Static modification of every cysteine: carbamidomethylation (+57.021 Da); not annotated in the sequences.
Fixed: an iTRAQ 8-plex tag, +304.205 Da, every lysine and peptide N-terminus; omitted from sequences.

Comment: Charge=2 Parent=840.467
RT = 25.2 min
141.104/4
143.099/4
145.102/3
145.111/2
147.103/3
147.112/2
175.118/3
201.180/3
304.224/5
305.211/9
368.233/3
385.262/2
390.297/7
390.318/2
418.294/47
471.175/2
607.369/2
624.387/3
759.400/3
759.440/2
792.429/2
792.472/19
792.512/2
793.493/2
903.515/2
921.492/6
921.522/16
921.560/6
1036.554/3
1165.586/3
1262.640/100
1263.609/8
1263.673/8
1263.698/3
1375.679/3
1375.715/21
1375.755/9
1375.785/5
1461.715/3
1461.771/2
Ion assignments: [(175.118, "y1"), (305.211, "intact tag"), (368.233, "y3-NH3"), (385.262, "y3"), (390.297, "a1"), (418.294, "b1"), (471.175, "internal PEDE"), (624.387, "y6"), (792.472, "y8"), (903.515, "y9-H2O"), (921.522, "y9"), (1036.554, "y10"), (1165.586, "y11"), (1262.640, "y12")]
Proposed peptide: LPEDEPAPAAPLR (firm)
Formula: C68[13C]7H122N19[15N]O23 | Cleavages seen: 8 of 12 | Protein match: Glutathione hydrolase (GGT7, A0ABI8A8J8) | Protein positions: 116-128 | Order taken from the database: P6-A7, P8-A10, P11-L12

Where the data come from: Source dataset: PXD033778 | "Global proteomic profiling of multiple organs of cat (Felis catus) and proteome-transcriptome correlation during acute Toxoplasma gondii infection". The origin of the sample is Felis catus. Sample conditions: time: 7 days post-infection. Digestion protease: trypsin. Instrument of acquisition: TripleTOF 5600.